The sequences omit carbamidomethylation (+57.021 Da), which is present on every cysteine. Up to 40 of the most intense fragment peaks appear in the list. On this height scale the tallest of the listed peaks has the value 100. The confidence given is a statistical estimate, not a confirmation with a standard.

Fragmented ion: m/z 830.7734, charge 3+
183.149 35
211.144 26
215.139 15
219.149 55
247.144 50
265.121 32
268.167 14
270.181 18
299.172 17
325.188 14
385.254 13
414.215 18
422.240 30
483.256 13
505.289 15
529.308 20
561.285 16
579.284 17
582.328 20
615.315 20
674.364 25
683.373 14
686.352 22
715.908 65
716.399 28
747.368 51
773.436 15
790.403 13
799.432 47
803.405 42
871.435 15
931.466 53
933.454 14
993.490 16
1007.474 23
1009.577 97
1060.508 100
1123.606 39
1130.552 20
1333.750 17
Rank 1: LYHFLEQEPPLNPLLASFFSK
Confidence in the match: very strong
Formula: C121H176N26O31 | Calculated mass: 2489.2995 Da | Precursor error: -0.4 ppm | Backbone bonds with an ion: 12 of 20 | Protein's organism: Danio rerio | Residues whose order the peaks leave open: L1-H3, P10-L11, P13-L14, S17-K21
Annotated peaks:
183.149 35 int. PL-CO
211.144 26 int. PL
215.139 15 ?
219.149 55 ?
247.144 50 ?
265.121 32 ?
268.167 14 ?
270.181 18 ?
299.172 17 ?
325.188 14 int. PLN
385.254 13 ?
414.215 18 b3+
422.240 30 int. PPLN
483.256 13 ?
505.289 15 y9++
529.308 20 ?
561.285 16 b4+
579.284 17 b9++
582.328 20 ?
615.315 20 y5+
674.364 25 b5+
683.373 14 ?
686.352 22 y6+
715.908 65 y13++
716.399 28 ?
747.368 51 ?
773.436 15 ?
790.403 13 ?
799.432 47 y7+
803.405 42 b6+
871.435 15 ?
931.466 53 b7+
933.454 14 ?
993.490 16 ?
1007.474 23 ?
1009.577 97 y9+
1060.508 100 b8+
1123.606 39 y10+
1130.552 20 ?
1333.750 17 y12+

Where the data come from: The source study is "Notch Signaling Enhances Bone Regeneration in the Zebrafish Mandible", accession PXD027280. Origin (species): Danio rerio. The sample: material: regenerating mandible tissue. Proteins were proteolysed with trypsin. The mass spectrometer was Q Exactive HF. Note that fragments of known charge are reported as if singly charged.